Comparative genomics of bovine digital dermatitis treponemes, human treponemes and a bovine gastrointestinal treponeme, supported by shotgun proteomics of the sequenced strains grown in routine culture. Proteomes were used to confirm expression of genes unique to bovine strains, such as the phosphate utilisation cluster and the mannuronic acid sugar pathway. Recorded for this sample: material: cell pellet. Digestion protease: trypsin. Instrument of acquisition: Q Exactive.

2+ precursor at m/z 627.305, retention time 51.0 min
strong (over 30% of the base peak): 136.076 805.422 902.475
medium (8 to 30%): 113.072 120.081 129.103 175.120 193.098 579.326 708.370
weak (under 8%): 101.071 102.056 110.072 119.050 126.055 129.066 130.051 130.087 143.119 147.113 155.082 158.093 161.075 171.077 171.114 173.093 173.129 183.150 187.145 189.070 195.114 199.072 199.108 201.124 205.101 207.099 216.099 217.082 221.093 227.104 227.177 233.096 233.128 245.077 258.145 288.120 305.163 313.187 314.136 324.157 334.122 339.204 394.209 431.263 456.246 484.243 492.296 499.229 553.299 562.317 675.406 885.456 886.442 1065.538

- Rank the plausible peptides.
  GMYPPESGLFR - high

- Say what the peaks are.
  - 175.120: y1 +R
- 492.296: y4 +GLF
- 579.326: y5 +S
- 708.370: y6 +E
- 805.422: y7 +P
- 902.475: y8 +P
- 1065.538: y9 +Y
- 189.070: b2 +GM
- 158.093: y1-NH3
- 305.163: y2-NH3
- 394.209: y7-H2O^2
- 885.456: y8-NH3
- 334.122: b3-H2O
- 161.075: a2
- 143.119: internal-GL-CO
- 171.114: internal-GL
- 195.114: internal-PP
- 199.072: internal-ES-H2O
- 199.108: internal-PE-CO
- 217.082: internal-ES
- 227.104: internal-PE
- 258.145: internal-SGL
- 314.136: internal-PES
- 324.157: internal-PPE
- 484.243: internal-PESGL
- 102.056: imm. E
- 120.081: imm. F
- 136.076: imm. Y

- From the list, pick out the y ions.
  y1, y4, y5, y6, y7, y8 and y9.

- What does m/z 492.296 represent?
  That peak, m/z 492.296, is y4: the last 4 residues (GLFR), charge 1+.

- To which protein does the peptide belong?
  ADP-ribosylglycohydrolase (HMPREF9195_01188, A0AA87NMG5, Treponema medium), residues 244 to 254.